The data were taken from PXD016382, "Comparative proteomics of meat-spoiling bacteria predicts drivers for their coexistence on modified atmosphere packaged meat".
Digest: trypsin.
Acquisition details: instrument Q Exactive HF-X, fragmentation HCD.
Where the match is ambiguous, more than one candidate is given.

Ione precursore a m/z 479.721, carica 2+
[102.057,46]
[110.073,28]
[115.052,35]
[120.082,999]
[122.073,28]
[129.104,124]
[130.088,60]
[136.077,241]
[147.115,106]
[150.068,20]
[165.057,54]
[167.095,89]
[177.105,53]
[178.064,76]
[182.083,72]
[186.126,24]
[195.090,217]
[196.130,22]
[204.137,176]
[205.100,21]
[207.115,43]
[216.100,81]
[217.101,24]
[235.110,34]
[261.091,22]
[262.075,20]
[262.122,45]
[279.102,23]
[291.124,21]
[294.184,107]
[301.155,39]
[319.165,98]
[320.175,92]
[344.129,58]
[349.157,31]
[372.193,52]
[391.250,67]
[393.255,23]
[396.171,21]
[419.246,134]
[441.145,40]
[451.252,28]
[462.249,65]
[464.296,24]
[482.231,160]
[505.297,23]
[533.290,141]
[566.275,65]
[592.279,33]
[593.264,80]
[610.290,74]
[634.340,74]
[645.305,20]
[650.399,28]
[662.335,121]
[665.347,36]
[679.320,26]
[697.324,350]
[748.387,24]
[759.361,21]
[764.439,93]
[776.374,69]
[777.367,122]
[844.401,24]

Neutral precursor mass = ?
The calculation (m/z − 1.00728) × 2 returns 957.427 Da.

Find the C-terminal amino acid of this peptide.
The residue is lysine (K).

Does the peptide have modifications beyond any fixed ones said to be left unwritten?
No, there is none to report.

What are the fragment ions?
115.052 = b2, 120.082 = imm. F, 129.104 = y1-H2O, 130.088 = y1-NH3, 136.077 = imm. Y, 147.115 = y1, 177.105 = int(GF-CO), 186.126 = y2-H2O, 204.137 = y2, 205.100 = int(GF), 207.115 = int(FS-CO), 216.100 = int(SQ), 217.101 = int(FS-H2O), 235.110 = int(FS), 262.122 = b3, 279.102 = int(YD), 301.155 = y3-H2O, 319.165 = y3, 349.157 = b4, 482.231 = y4, 592.279 = y5-H2O, 593.264 = y5-NH3, 610.290 = y5, 679.320 = y6-H2O, 697.324 = y6, 844.401 = y7

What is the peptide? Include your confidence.
GGFSQYDGK [very high, 99%]
Likely co-fragmented peptide: GHNSVAVFK, 2+, precursor 479.76. Ions: 195.090 = b2, 294.184 = y2, 393.255 = y3, 396.171 = b4, 464.296 = y4, 566.275 = b6, 650.399 = y6, 665.347 = b7, 764.439 = y7